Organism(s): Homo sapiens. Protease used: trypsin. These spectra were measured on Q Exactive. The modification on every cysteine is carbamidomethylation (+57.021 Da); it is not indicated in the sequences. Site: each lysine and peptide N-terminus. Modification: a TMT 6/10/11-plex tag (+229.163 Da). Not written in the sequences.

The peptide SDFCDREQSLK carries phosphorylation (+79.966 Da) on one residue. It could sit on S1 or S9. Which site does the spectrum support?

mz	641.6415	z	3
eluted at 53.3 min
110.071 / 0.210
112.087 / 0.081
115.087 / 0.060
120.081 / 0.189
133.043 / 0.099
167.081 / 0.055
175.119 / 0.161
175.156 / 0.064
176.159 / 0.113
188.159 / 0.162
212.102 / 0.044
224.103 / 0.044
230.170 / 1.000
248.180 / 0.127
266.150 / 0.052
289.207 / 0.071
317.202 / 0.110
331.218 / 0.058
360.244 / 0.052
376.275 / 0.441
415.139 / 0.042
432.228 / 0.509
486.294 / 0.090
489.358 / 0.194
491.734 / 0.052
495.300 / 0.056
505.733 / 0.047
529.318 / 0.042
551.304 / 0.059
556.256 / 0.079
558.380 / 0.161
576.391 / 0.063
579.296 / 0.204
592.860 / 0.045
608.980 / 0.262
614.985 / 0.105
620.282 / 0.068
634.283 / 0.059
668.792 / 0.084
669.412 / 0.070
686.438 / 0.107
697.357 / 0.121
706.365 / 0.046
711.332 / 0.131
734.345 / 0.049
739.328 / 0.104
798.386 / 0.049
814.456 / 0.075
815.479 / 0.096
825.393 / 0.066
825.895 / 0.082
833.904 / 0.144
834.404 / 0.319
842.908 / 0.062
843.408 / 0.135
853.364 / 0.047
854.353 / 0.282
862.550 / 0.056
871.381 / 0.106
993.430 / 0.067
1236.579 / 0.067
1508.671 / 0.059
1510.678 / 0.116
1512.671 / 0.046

A modification at S9 accounts for b2 at 432.228, b3 at 579.296 and b5 at 854.353, whereas one at S1 does not. The answer is S9, corresponding to SDFCDREQS(+79.97)LK.

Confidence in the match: 0.99
Fragment assignments:
| m/z | ion |
|---|---|
| 230.170 | intact tag |
| 432.228 | b2 |
| 376.275 | y1 |
| 854.353 | b5 |
| 608.980 | parent-H3PO4^3+ |
| 579.296 | b3 |
| 489.358 | y2 |
| 120.081 | immonium F |
| 558.380 | y3-H3PO4 |
| 711.332 | a4 |
| 697.357 | y9-H3PO4^2+ |
| 317.202 | b1 |
| 686.438 | y4-H3PO4 |
| 739.328 | b4 |
| 133.043 | immonium C(cam) |
| 815.479 | y5-H3PO4 |
| 486.294 | y6-H3PO4^2+ |
| 668.792 | b9-H3PO4^2+ |
| 112.087 | immonium R-NH3 |
| 289.207 | a1 |
| 993.430 | b6-NH3 |
| 634.283 | b8^2+ |
| 551.304 | a3 |
| 505.733 | b6^2+ |